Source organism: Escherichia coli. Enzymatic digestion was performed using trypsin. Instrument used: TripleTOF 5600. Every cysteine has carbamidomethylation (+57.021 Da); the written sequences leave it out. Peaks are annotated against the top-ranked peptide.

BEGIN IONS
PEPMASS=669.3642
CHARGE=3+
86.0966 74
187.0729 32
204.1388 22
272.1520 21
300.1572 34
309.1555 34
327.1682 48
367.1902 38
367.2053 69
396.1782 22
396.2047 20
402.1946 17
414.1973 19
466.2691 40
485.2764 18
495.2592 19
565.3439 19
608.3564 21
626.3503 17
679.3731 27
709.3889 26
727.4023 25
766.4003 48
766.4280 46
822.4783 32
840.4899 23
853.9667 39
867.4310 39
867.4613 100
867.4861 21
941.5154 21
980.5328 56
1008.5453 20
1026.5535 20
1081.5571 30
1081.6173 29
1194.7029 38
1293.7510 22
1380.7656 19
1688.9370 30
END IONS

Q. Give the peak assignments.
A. y2 +GK = 204.14, y3 +Y = 367.21, y4 +V = 466.27, y5 +V = 565.34, y6 +N = 679.37, y7 +S = 766.40, y8 +T = 867.46, y9 +I = 980.53, y11 +LT = 1194.70, y12 +V = 1293.75, y13 +S = 1380.77, y16²⁺ +PTQ = 853.97, b2 +DA = 187.07, b3 +I = 300.16, b10 = 1026.55, y16-H2O = 1688.94, b10-H2O = 1008.55, internal-PTQ-H2O = 309.16, internal-PTQ = 327.17, internal-PTQS = 414.20, internal-PTQSVL = 626.35, immonium L/I = 86.10

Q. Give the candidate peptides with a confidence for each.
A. DAIPTQSVLTITSNVVYGK (confidence 0.99)